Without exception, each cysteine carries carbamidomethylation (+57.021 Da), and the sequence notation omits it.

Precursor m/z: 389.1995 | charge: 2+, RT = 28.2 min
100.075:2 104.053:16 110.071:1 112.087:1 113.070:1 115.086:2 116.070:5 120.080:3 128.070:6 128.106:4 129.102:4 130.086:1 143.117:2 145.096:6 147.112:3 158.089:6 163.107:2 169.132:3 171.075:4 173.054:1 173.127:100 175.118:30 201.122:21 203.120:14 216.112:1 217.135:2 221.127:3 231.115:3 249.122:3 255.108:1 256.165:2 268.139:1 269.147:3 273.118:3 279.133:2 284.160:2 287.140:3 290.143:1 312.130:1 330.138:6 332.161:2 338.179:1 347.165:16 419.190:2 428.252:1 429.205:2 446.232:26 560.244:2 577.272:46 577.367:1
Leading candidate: SIMVGDR
Confidence in the match: 0.95
Formula: C31H56N10O11S; Monoisotopic mass: 776.3851 Da; Bond coverage: 5 of 6; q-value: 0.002; Protein match: 4-nitrophenylphosphatase (DASC09_051230, A0AAV5QUI3); Residues: 242-248; Residues the ladder does not order: S1-I2
Labelled peaks:
173.13,a2
577.27,y5
175.12,y1
446.23,y4
201.12,b2
347.17,y3
104.05,M immonium
203.12,internal MV-CO
330.14,y3-NH3
158.09,y1-NH3
273.12,y2-NH3
231.12,internal MV
429.21,y4-NH3
560.24,y5-NH3
332.16,b3
112.09,R-NH3 immonium
173.05,internal GD
290.14,y2

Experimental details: The sample was prepared from Saccharomycopsis capsularis. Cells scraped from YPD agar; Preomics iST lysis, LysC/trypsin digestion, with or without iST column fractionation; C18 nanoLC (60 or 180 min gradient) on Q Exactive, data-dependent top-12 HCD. The sample: strain: CBS5638; material: cells; time: 3 days (vegetative growth); medium: YPD agar. Proteins were digested with trypsin. The measurements used Q Exactive as the mass spectrometer and HCD for fragmentation.